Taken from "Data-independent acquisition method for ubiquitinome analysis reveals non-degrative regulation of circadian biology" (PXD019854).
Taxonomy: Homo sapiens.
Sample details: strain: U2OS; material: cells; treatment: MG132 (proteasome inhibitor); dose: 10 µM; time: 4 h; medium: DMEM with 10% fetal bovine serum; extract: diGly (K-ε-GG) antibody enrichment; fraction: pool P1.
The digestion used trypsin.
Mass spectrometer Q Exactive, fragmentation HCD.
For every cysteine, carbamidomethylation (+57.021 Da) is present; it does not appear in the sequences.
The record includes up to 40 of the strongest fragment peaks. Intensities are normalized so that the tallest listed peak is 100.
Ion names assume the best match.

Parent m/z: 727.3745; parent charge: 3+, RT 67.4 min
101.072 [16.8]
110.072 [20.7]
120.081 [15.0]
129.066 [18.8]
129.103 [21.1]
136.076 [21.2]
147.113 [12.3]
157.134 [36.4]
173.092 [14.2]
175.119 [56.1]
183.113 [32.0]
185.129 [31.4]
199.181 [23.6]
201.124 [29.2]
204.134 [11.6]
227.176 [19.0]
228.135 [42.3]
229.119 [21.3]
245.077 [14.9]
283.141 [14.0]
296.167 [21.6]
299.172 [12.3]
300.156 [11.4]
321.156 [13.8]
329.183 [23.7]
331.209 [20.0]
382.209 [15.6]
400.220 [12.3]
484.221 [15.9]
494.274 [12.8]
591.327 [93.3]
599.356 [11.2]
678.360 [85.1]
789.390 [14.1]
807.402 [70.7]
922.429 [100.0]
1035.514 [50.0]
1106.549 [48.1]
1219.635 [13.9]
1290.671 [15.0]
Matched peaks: [(175.119, "y1"), (331.209, "y3"), (494.274, "y4"), (591.327, "y5"), (296.167, "y5^2"), (678.360, "y6"), (807.402, "y7"), (922.429, "y8"), (1035.514, "y9"), (1106.549, "y10"), (1219.635, "y11"), (1290.671, "y12"), (129.066, "b2"), (228.135, "b3"), (329.183, "b4"), (400.220, "b5"), (789.390, "y7-18"), (382.209, "b5-18"), (101.072, "a2"), (157.134, "internal AL-28"), (173.092, "internal TA"), (183.113, "internal VT-18"), (185.129, "internal AL"), (201.124, "internal VT"), (229.119, "internal LD"), (245.077, "internal DE"), (300.156, "internal ALD"), (136.076, "Imm-Y")]
Proposed sequence: GAVTAM[Oxidation]TK[GG]ALALDESPYGVR, 0.99
Molecular formula: C93H154N26O32S; Error: +3.4 ppm; Cleavages seen: 15 of 19; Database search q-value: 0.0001; Stretches of unproven order: G1-A2, M6-K8, G18-V19